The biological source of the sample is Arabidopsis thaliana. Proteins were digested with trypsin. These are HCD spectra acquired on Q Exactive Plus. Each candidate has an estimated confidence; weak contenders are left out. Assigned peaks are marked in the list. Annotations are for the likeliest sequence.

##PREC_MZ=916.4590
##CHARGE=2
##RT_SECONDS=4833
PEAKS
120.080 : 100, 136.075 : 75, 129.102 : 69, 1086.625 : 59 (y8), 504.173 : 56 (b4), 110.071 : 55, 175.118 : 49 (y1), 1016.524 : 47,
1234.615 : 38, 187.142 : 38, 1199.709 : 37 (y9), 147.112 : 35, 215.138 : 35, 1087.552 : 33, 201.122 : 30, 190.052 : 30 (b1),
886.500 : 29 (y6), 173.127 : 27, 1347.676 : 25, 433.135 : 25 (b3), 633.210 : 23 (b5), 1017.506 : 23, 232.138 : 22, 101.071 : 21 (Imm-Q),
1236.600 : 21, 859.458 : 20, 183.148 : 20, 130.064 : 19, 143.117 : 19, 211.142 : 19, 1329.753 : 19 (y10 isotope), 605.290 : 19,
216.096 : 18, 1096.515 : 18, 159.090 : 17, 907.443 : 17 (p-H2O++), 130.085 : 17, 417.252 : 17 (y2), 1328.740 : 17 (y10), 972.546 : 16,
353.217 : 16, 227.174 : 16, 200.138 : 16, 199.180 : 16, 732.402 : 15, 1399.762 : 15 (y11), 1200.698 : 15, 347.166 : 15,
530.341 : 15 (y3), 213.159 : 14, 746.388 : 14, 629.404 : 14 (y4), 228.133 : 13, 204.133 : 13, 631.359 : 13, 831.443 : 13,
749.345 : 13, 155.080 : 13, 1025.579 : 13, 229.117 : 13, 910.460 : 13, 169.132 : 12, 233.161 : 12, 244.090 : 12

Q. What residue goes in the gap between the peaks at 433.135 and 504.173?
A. The gap is 71.038, which matches alanine (A), residue mass 71.037.

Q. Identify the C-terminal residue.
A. Arginine (R).

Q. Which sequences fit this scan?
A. [Acetyl]-M[Oxidation]DQAELSIEQVLK[GG]R
Assignment confidence: very likely, 90%
Lower-ranked matches: none found

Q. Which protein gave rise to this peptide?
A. V-type proton ATPase subunit H (VHA-H, Q9LX65), residues 1 to 14 (shared; other genes: 5).

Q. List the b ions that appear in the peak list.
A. b1, b3, b4 and b5.

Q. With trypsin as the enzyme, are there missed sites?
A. Missed sites: 0.